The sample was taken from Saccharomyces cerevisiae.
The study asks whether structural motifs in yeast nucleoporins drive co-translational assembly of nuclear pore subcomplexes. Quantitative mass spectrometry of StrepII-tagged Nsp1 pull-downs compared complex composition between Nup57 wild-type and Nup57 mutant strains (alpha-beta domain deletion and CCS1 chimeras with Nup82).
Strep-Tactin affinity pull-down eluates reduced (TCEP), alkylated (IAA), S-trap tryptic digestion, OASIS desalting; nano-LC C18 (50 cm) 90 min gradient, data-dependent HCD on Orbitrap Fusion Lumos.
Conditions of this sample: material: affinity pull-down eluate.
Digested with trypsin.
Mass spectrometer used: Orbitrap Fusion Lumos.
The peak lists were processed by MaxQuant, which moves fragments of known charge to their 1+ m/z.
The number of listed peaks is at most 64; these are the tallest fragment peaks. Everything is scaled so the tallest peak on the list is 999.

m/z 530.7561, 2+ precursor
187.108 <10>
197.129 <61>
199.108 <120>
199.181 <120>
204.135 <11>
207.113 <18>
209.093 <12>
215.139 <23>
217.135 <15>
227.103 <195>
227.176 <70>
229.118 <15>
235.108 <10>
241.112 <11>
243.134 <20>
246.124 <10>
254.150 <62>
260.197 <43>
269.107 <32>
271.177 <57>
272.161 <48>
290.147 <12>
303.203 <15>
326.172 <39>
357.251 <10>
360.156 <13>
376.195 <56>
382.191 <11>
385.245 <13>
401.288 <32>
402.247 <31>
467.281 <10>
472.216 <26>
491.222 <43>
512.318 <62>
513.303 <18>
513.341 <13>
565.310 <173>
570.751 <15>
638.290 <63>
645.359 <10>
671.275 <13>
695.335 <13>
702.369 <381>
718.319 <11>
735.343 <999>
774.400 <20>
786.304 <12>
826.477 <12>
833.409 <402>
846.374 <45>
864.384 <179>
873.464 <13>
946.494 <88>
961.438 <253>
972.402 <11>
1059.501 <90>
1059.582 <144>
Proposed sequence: VPEPFDNSR, 0.99
Chemical formula: C46H69N13O16; Calculated monoisotopic mass: 1059.4985 Da; Precursor error: -0.8 ppm; Bond coverage: 6 of 8; Source protein: Serine/threonine-protein kinase RIO2 (RIO2, P40160); Neutral mass: 1059.498 Da
What each peak is:
187.108 <10> "unknown"
197.129 <61> "b2"
199.108 <120> "internal PE-CO"
199.181 <120> "unknown"
204.135 <11> "unknown"
207.113 <18> "unknown"
209.093 <12> "internal PE-H2O"
215.139 <23> "unknown"
217.135 <15> "unknown"
227.103 <195> "internal PE"
227.176 <70> "unknown"
229.118 <15> "unknown"
235.108 <10> "unknown"
241.112 <11> "unknown"
243.134 <20> "unknown"
246.124 <10> "unknown"
254.150 <62> "unknown"
260.197 <43> "unknown"
269.107 <32> "unknown"
271.177 <57> "unknown"
272.161 <48> "unknown"
290.147 <12> "unknown"
303.203 <15> "unknown"
326.172 <39> "b3"
357.251 <10> "unknown"
360.156 <13> "internal PFD"
376.195 <56> "y3"
382.191 <11> "unknown"
385.245 <13> "unknown"
401.288 <32> "unknown"
402.247 <31> "unknown"
467.281 <10> "unknown"
472.216 <26> "y8-H2O^2"
491.222 <43> "y4"
512.318 <62> "unknown"
513.303 <18> "unknown"
513.341 <13> "unknown"
565.310 <173> "unknown"
570.751 <15> "unknown"
638.290 <63> "y5"
645.359 <10> "unknown"
671.275 <13> "unknown"
695.335 <13> "unknown"
702.369 <381> "unknown"
718.319 <11> "y6-NH3"
735.343 <999> "y6"
774.400 <20> "unknown"
786.304 <12> "unknown"
826.477 <12> "unknown"
833.409 <402> "unknown"
846.374 <45> "y7-H2O"
864.384 <179> "y7"
873.464 <13> "unknown"
946.494 <88> "unknown"
961.438 <253> "y8"
972.402 <11> "unknown"
1059.501 <90> "unknown"
1059.582 <144> "unknown"